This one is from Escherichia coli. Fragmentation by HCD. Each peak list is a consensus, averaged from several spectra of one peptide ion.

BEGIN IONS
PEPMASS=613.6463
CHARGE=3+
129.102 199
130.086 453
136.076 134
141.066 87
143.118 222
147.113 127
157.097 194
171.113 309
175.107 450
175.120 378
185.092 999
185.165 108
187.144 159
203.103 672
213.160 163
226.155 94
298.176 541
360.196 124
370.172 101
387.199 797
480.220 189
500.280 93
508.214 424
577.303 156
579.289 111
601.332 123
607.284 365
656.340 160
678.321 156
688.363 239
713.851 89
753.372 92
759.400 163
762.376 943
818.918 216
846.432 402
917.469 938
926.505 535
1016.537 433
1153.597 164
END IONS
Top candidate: TTLPDSAHVASASTIPN(deam)R [near certain]
Modified residues: deamidation on N17 | Elemental formula: C77H127N23O29 | Matched intensity: 77% | Cleavages seen: 14 of 17
Annotation: int(VA-CO) 143.118; int(VA) 171.113; a2+ 175.107; y1+ 175.120; b2-H2O+ 185.092; b2+ 203.103; b3-H2O+ 298.176; y3-NH3+ 370.172; y3+ 387.199; y4+ 500.280; int(PDSAH) 508.214; y11++ 577.303; y5+ 601.332; int(PDSAHV) 607.284; y13++ 656.340; y6+ 688.363; y14++ 713.851; y15-H2O++ 753.372; y7+ 759.400; y15++ 762.376; y16++ 818.918; y8+ 846.432; y9+ 917.469; y10+ 1016.537; y11+ 1153.597